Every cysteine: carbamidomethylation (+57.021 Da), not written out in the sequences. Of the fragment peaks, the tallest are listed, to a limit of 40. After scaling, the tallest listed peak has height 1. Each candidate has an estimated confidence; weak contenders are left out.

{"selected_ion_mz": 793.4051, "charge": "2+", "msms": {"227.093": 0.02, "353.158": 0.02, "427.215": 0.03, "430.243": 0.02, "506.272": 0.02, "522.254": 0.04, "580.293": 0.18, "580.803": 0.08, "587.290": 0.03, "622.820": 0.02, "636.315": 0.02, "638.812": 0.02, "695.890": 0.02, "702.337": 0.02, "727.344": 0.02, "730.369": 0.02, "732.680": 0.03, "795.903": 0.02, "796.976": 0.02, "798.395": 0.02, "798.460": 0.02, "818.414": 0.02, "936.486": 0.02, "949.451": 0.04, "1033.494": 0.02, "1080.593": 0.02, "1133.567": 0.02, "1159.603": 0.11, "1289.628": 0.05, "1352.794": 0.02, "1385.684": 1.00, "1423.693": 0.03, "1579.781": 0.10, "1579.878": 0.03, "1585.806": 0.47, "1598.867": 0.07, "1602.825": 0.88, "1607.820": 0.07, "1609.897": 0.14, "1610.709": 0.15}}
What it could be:
  SLPEPLMTYELHR (90%)
Modifications: none | Formula: C71H112N18O21S | Mass error: -0.9 ppm | Matched intensity: 47% | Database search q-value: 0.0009 | Source protein: Rho GTPase-activating protein 10 (Arhgap10, Q6Y5D8) | Organism: Mus musculus | Measured neutral mass: 1584.796 Da | Stretches of unproven order: S1-L2, P3-E4, P5-L6, T8-R13
Interpreted peaks: {"818.414": "y6", "949.451": "y7", "1159.603": "y9", "580.293": "y9 2+", "1385.684": "y11", "427.215": "b4", "636.315": "y10-NH3 2+", "1585.806": "precursor"}

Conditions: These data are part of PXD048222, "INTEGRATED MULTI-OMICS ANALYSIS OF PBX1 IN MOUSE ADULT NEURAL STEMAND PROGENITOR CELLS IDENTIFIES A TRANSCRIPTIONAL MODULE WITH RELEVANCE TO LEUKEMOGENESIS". Organism: Mus musculus. Peptides were produced with trypsin as the protease. The experiment used timsTOF Pro 2 as its mass spectrometer. These are deconvoluted peaks, so an ion of higher charge, the precursor included, can appear at its 1+ m/z.